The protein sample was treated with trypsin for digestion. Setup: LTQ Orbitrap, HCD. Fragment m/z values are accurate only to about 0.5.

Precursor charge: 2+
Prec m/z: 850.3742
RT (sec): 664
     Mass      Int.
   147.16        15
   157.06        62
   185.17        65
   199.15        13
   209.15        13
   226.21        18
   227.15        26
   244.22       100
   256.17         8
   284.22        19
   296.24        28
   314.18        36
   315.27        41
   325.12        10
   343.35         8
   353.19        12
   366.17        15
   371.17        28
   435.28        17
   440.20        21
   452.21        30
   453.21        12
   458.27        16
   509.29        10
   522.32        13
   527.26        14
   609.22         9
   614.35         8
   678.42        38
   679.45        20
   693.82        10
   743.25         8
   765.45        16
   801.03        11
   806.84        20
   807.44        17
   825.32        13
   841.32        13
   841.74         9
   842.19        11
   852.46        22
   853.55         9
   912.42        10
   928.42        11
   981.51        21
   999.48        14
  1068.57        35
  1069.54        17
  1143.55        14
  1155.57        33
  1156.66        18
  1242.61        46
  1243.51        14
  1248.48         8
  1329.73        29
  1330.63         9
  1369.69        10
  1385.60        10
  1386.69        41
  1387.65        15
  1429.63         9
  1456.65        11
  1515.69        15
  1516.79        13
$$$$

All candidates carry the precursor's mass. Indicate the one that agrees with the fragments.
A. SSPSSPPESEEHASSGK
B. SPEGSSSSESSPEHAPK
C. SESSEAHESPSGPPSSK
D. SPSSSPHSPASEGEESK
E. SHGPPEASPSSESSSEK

Candidate B: SPEGSSSSESSPEHAPK. The number of matched b and y ions is 2 for A, 23 for B, 2 for C, 6 for D and 2 for E.

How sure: almost certain
Marked peaks: 147.16 -> y1, 157.06 -> a2, 185.17 -> b2, 226.21 -> y2-H2O, 227.15 -> y2-NH3, 244.22 -> y2, 296.24 -> b3-H2O, 314.18 -> b3, 315.27 -> y3, 353.19 -> b4-H2O, 371.17 -> b4, 435.28 -> y4-NH3, 440.20 -> b5-H2O, 452.21 -> y4, 453.21 -> y4 13C, 458.27 -> b5, 527.26 -> b6-H2O, 614.35 -> b7-H2O, 678.42 -> y6, 679.45 -> y6 13C, 765.45 -> y7, 806.84 -> y16++, 841.32 -> p-H2O++, 852.46 -> y8, 853.55 -> y8 13C, 981.51 -> y9, 1068.57 -> y10, 1069.54 -> y10 13C, 1155.57 -> y11, 1156.66 -> y11 13C, 1242.61 -> y12, 1243.51 -> y12 13C, 1248.48 -> b13, 1329.73 -> y13, 1330.63 -> y13 13C, 1385.60 -> b14, 1386.69 -> y14, 1387.65 -> y14 13C, 1456.65 -> b15, 1515.69 -> y15, 1516.79 -> y15 13C